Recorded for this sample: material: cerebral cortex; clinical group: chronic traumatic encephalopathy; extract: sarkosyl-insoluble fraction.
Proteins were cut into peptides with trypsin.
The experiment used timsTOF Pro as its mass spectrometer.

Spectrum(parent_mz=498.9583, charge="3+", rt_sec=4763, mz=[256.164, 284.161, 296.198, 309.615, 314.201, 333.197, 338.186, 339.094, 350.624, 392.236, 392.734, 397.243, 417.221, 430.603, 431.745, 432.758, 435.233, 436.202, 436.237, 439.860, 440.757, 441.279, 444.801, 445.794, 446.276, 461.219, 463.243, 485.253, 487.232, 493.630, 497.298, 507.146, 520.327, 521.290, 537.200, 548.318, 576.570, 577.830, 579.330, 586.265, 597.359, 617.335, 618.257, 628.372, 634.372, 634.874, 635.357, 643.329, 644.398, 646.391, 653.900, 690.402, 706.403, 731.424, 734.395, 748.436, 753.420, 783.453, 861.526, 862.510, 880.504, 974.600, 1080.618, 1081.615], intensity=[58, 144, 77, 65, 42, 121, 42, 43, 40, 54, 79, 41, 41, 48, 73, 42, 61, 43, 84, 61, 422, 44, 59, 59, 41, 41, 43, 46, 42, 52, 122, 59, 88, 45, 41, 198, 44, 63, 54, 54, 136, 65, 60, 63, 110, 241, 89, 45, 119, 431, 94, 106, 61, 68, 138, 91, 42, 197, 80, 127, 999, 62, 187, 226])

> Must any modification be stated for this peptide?
Negative.

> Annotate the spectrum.
y2 +WK 333.197; y3 +L 446.276; y5 +SL 646.391; y6 +H 783.453; y6++ 392.236; y7 +P 880.504; y7++ 440.757; y8++ +I 497.298; y9 +S 1080.618; y10++ +I 597.359; y11++ +L 653.900; y5-H2O 628.372; y7-H2O 862.510; y7-H2O++ 431.745; b3-H2O 284.161; b4-H2O 397.243; internal HSL 338.186; internal SIPH 435.233; internal PHSLL 548.318; internal PHSLLW 734.395; y9 isotope 1081.615

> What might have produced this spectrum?
STLISIPHSLLWK
Chance of being right: 99%

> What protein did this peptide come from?
BTB/POZ domain-containing protein KCTD16 (KCTD16, Q68DU8), residues 41 to 53.

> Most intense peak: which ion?
Ion: y7. m/z: 880.504. Corresponds to the last 7 residues (PHSLLWK), charge 1+.

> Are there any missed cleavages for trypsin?
It has none.

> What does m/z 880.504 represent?
m/z 880.504 corresponds to y7, i.e. the last 7 residues (PHSLLWK), charge 1+.